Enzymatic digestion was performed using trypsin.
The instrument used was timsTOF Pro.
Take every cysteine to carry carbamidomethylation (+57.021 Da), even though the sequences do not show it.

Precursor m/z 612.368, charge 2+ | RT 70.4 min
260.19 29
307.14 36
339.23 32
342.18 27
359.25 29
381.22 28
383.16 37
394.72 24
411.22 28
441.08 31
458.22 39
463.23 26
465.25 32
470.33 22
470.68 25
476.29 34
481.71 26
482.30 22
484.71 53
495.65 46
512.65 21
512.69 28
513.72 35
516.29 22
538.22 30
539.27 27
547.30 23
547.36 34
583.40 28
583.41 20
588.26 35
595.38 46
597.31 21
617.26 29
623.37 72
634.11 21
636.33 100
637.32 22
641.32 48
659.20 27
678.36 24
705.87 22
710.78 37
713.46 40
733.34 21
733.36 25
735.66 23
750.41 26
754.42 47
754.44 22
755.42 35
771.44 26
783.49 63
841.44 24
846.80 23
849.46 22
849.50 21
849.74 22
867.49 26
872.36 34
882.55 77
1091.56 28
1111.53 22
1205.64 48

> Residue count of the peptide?
The peptide has 11 residues.

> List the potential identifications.
MPIVAELIPLK
Assignment confidence: 99%

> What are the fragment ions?
y2 at 260.19, b3 at 342.18, y4 at 470.33, y5 at 583.41, b6 at 641.32, b7 at 754.42, y7 at 783.49, b8-H2O at 849.50, b8 at 867.49, y8 at 882.55